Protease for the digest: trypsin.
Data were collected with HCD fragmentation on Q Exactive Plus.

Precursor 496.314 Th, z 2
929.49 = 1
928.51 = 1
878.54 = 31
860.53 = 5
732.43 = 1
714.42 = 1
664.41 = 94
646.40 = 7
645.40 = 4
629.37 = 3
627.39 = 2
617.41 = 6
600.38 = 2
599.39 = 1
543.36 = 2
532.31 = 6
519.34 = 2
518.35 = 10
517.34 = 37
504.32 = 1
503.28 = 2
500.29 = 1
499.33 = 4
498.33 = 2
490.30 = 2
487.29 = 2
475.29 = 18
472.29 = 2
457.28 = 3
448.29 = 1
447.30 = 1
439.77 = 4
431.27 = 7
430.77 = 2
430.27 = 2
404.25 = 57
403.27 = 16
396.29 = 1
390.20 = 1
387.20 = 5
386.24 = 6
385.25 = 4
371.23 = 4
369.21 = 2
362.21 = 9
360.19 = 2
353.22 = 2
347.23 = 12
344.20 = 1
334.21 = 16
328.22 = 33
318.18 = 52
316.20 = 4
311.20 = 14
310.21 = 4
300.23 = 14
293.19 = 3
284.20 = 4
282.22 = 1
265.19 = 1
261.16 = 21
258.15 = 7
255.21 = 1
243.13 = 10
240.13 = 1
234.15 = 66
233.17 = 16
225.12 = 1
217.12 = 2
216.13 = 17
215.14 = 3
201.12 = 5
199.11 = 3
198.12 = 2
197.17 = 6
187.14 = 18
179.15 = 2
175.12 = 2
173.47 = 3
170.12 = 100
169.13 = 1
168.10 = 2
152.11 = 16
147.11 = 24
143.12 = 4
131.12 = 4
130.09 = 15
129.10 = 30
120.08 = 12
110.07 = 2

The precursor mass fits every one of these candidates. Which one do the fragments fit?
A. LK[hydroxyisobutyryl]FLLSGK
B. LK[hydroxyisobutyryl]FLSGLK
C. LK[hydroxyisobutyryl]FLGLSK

C (LK[hydroxyisobutyryl]FLGLSK). Per candidate, the matched b and y ions number 8 for A, 9 for B and 11 for C.

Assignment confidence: 0.90
Fragment ions:
  147.11 y1
  234.15 y2
  347.23 y3
  404.25 y4
  517.34 y5
  664.41 y6
  878.54 y7
  439.77 y7²⁺
  328.22 b2
  475.29 b3
  645.40 b5
  129.10 y1-H2O
  130.09 y1-NH3
  216.13 y2-H2O
  217.12 y2-NH3
  386.24 y4-H2O
  499.33 y5-H2O
  646.40 y6-H2O
  860.53 y7-H2O
  430.77 y7-H2O²⁺
  310.21 b2-H2O
  311.20 b2-NH3
  457.28 b3-H2O
  627.39 b5-H2O
  371.23 b6-NH3²⁺
  300.23 a2
  447.30 a3
  617.41 a5
  201.12 int(LS)
  233.17 int(FL-CO)
  240.13 int(GLS-H2O)
  258.15 int(GLS)
  261.16 int(FL)
  284.20 int(LGL)
  318.18 int(FLG)
  334.21 int(K[hydroxyisobutyryl]F-CO)
  362.21 int(K[hydroxyisobutyryl]F)
  431.27 int(FLGL)
  532.31 int(K[hydroxyisobutyryl]FLG)
  120.08 imm. F